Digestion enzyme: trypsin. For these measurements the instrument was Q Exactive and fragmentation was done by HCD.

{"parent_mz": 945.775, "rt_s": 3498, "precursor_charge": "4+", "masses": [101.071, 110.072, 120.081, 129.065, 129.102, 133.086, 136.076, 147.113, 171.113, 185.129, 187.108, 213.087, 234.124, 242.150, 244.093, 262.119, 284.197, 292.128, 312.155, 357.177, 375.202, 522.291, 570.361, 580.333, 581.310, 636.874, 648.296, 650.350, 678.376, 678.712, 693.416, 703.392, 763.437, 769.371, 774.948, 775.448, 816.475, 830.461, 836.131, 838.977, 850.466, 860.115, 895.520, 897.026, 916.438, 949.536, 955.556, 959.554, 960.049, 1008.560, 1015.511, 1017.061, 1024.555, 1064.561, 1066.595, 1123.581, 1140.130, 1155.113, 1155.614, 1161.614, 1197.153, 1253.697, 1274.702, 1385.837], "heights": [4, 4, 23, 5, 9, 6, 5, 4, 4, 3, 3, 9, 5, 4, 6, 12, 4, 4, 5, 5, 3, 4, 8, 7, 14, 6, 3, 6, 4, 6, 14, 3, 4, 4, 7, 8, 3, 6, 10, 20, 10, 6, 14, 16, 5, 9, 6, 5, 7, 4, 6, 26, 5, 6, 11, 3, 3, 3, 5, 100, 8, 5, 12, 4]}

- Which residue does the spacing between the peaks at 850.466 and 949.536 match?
  The gap amounts to 99.070; the matching residue is valine (V) at residue mass 99.068.

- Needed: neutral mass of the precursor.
  The m/z less the proton mass (1.00728), all multiplied by 4, is 3779.071 Da.

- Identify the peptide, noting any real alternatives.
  {"VATGKLPINHQIIYQLQDVFNLLPDVSLQEFVK": 0.99}

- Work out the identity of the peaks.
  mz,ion
101.071,Imm-Q
110.072,Imm-H
120.081,Imm-F
129.102,y1-H2O
136.076,Imm-Y
147.113,y1
171.113,b2
187.108,VS internal
213.087,PD internal
234.124,FN-CO internal
242.150,QI internal
244.093,QD internal
262.119,FN internal
292.128,YQ internal
312.155,PDV internal
357.177,LQD internal
375.202,FNL internal
522.291,y4
570.361,b6
580.333,b11++
581.310,y10++
636.874,b12++
650.350,y5
678.376,b18+++
678.712,b18+++ M+1
693.416,b13++
703.392,PINHQI internal
763.437,y6
774.948,b14++
775.448,b14++ M+1
830.461,b15-NH3++
836.131,b22+++
838.977,b15++
850.466,y7
895.520,b16++
949.536,y8
959.554,b17++
960.049,b17++ M+1
1017.061,b18++
1064.561,y9
1066.595,b19++
1140.130,b20++
1161.614,y10
1197.153,b21++
1253.697,b22++
1274.702,y11
1385.837,b13